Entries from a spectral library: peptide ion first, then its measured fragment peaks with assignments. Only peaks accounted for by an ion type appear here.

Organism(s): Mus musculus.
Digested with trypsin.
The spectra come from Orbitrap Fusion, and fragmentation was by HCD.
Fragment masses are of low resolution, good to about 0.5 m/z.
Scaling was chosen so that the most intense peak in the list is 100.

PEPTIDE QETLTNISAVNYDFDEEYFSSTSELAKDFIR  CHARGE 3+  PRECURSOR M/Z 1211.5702
* 136.1:20.6 (immonium Y)
* 175.1:26.4 (y1)
* 230.1:22.7 (a2)
* 240.1:17.6 (b2-H2O)
* 258.1:58.5 (b2)
* 341.2:35.9 (b3-H2O)
* 359.2:43.9 (b3)
* 435.3:37.4 (y3)
* 454.2:24.2 (b4-H2O)
* 455.2:36.1 (b4-NH3)
* 550.3:34.0 (y4)
* 555.4:17.6 (b5-H2O)
* 556.3:37.3 (b5-NH3)
* 669.4:26.2 (b6-H2O)
* 677.6:21.1 (y12 2+)
* 678.5:29.4 (y5)
* 749.5:24.1 (y6)
* 782.4:30.3 (b7-H2O)
* 783.4:77.7 (b7-NH3)
* 784.4:36.3 (b7-NH3 13C)
* 862.6:22.5 (y7)
* 961.6:16.6 (y16 2+)
* 991.5:16.5 (y8)
* 1019.2:22.2 (y17 2+)
* 1039.6:16.8 (b10-H2O)
* 1078.7:23.7 (y9)
* 1079.7:16.7 (y9 13C)
* 1092.8:36.4 (y18 2+)
* 1150.4:31.2 (y19 2+)
* 1231.9:34.4 (y20 2+)
* 1288.9:91.5 (y21 2+)
* 1353.7:48.2 (y12)
* 1354.7:25.7 (y12 13C)
* 1374.0:71.6 (y23 2+)
* 1417.5:100.0 (y24 2+)
Conf.: 99%

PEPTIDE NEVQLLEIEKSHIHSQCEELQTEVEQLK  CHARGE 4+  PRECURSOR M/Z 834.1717
* 129.1:11.2 (y1-H2O)
* 147.1:12.7 (y1)
* 216.1:35.2 (a2)
* 226.1:19.5 (b2-H2O)
* 242.2:13.8 (y2-H2O)
* 244.1:64.1 (b2)
* 260.2:11.5 (y2)
* 343.2:29.7 (b3)
* 388.3:13.4 (y3)
* 423.6:7.8 (y7 2+)
* 471.2:10.0 (b4)
* 517.4:29.2 (y4)
* 584.3:10.5 (b5)
* 616.4:37.8 (y5)
* 617.4:12.5 (y5 13C)
* 745.4:36.7 (y6)
* 746.4:11.7 (y6 13C)
* 846.5:85.7 (y7)
* 847.5:37.4 (y7 13C)
* 957.5:32.3 (y16 2+)
* 974.6:33.9 (y8)
* 998.1:27.8 (y25 3+)
* 1031.2:66.5 (y26 3+)
* 1059.4:26.6 (b18 2+)
* 1124.3:100.0 (b19 2+)
* 1180.8:54.1 (b20 2+)
* 1245.0:16.9 (b21 2+)
* 1319.3:9.0 (y22 2+)
Conf.: 99%

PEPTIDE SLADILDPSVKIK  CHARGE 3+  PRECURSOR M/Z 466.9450
* 129.2:7.6 (y1-H2O)
* 173.2:100.0 (a2)
* 201.2:43.9 (b2)
* 272.2:6.6 (b3)
* 336.4:26.2 (y6 2+)
* 387.2:8.0 (b4)
* 388.3:8.9 (y3)
* 450.4:2.1 (y8 2+)
* 487.4:4.1 (y4)
* 500.3:3.2 (b5)
* 574.5:8.1 (y5)
* 575.4:3.0 (y5 13C)
* 600.1:6.1 (y11 2+)
* 653.5:2.0 (y6-H2O)
* 671.5:55.9 (y6)
* 672.5:21.6 (y6 13C)
* 768.5:2.0 (y7-H2O)
* 786.5:21.9 (y7)
* 787.5:9.4 (y7 13C)
* 899.6:17.3 (y8)
* 900.6:8.8 (y8 13C)
* 1012.6:2.0 (y9)
* 1013.7:1.1 (y9 13C)
Conf.: 99%

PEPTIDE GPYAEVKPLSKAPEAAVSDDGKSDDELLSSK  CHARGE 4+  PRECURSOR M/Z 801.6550
* 127.1:18.4 (a2)
* 129.1:36.0 (y1-H2O)
* 136.1:14.0 (immonium Y)
* 147.1:10.6 (y1)
* 155.1:21.7 (b2)
* 216.2:9.0 (y2-H2O)
* 234.2:9.2 (y2)
* 290.1:6.0 (a3)
* 300.2:7.4 (b3-H2O)
* 318.2:16.5 (b3)
* 321.2:15.2 (y3)
* 361.2:7.4 (a4)
* 389.2:9.3 (b4)
* 434.2:5.8 (y4)
* 518.2:10.2 (b5)
* 585.8:9.9 (b11 2+)
* 621.5:39.0 (b12 2+)
* 647.4:15.0 (y12 2+)
* 655.1:53.9 (y19 3+)
* 678.9:14.6 (y20 3+)
* 770.2:18.9 (b15 2+)
* 788.2:19.9 (y23 3+)
* 797.5:56.3 (p-H2O 4+)
* 820.6:25.8 (y24 3+)
* 863.4:22.0 (y25 3+)
* 869.0:30.4 (y17 2+)
* 933.7:23.3 (y18 2+)
* 939.5:38.2 (y27 3+)
* 982.2:100.0 (y19 2+)
* 993.5:23.1 (y9)
* 1013.8:14.3 (b20 2+)
* 1017.5:62.1 (y20 2+ or y29 3+)
* 1170.6:9.1 (b11)
* 1178.5:6.6 (y11)
* 1223.7:5.9 (b12-H2O)
* 1230.4:19.9 (y24 2+)
* 1241.7:13.0 (b12)
* 1242.7:10.1 (b12 13C)
Conf.: 99%

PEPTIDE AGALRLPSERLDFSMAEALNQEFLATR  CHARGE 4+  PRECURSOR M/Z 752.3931
* 129.1:7.7 (b2)
* 175.1:7.3 (y1)
* 276.1:8.6 (y2)
* 340.2:2.6 (b7 2+)
* 347.2:14.9 (y3)
* 460.3:11.9 (y4)
* 461.3:4.2 (y4 13C)
* 607.4:25.5 (y5)
* 608.4:6.3 (y5 13C)
* 640.5:9.3 (b12 2+)
* 736.5:20.7 (y6)
* 757.7:23.5 (b14 2+)
* 822.8:14.6 (b15 2+)
* 858.7:33.2 (b16 2+)
* 864.5:20.0 (y7)
* 923.2:85.6 (b17 2+)
* 958.7:100.0 (b18 2+)
* 978.5:24.6 (y8)
* 1015.3:36.5 (b19 2+)
* 1023.6:7.1 (a10)
* 1072.0:8.1 (b20 2+)
* 1274.3:5.3 (b23 2+)
Conf.: 99%